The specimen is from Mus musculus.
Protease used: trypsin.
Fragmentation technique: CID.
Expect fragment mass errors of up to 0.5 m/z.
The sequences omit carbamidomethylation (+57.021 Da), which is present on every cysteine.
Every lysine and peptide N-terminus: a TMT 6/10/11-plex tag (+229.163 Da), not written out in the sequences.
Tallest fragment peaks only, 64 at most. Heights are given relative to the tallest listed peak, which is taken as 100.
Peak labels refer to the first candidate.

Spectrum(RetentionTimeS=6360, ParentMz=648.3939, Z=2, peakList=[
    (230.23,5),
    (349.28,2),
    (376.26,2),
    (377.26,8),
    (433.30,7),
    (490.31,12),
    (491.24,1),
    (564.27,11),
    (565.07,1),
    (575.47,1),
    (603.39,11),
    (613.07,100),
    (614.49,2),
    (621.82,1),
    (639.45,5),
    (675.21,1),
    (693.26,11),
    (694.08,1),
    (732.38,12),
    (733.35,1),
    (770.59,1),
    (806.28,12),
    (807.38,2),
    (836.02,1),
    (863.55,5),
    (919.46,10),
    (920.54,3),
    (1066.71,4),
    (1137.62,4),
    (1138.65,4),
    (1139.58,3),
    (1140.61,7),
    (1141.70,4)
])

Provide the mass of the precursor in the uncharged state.
1294.773 Da, which is the difference m/z − 1.00728 multiplied by 2.

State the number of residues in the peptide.
It has 7 residues.

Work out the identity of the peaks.
y1	376.26
y2	433.30
y3	564.27
y4	693.26
y5	806.28
y6	919.46
b1	377.26
b2	490.31
b3	603.39
b4	732.38
b5	863.55
b6	920.54
a1	349.28
prec-H2O 2+	639.45
b2 iso1	491.24
y4 iso1	694.08
b4 iso1	733.35
y5 iso1	807.38

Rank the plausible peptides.
FLLEMGK, 99%

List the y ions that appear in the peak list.
y1, y2, y3, y4, y5 and y6.